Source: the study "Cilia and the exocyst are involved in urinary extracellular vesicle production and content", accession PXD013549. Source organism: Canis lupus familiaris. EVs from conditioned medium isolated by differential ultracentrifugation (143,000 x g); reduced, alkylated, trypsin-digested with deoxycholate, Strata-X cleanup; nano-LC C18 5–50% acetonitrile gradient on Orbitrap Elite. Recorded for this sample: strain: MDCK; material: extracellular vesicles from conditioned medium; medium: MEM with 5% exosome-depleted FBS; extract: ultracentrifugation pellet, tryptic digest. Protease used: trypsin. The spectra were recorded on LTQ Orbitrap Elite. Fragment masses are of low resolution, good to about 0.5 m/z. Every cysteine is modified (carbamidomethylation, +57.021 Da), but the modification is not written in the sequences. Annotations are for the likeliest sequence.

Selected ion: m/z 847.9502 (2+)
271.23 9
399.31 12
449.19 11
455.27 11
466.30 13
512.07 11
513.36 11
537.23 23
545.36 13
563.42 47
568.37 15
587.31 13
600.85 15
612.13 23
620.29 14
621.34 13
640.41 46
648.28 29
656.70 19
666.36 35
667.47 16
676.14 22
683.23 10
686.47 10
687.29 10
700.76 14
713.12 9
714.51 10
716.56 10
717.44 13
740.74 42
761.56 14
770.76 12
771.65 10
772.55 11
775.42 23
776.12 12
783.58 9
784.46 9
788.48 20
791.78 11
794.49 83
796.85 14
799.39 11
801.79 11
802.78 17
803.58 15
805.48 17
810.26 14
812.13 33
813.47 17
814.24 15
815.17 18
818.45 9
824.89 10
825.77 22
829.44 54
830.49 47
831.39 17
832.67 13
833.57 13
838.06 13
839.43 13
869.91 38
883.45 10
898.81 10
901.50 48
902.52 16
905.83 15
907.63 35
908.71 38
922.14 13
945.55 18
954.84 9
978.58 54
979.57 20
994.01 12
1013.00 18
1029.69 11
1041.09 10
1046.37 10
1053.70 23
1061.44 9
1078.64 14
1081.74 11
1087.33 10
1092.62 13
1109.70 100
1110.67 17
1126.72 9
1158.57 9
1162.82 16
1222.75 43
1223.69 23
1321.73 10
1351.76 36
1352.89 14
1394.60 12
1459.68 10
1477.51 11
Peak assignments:
mz,ion
455.27,b(4)-H2O
466.30,y(3)
537.23,y(4)
568.37,b(5)-H2O
612.13,y(10)++
666.36,y(5)
667.47,y(5) iso1
717.44,b(6)
740.74,y(12)++
788.48,b(7)
794.49,y(6)
883.45,b(8)-H2O
901.50,b(8)
902.52,b(8) iso1
907.63,y(7)
978.58,y(8)
979.57,y(8) iso1
1029.69,b(9)
1092.62,y(9)-NH3
1109.70,y(9)
1110.67,y(9) iso1
1222.75,y(10)
1223.69,y(10) iso1
1351.76,y(11)
1352.89,y(11) iso1
Peptide call: TNKEIMAIKEAYQR [0.99]
Precursor error: +2.2 ppm | Share of listed intensity explained: 38% | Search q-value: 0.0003 | Observed mass: 1693.886 Da | Stretches of unproven order: T1-N2, Y12-R14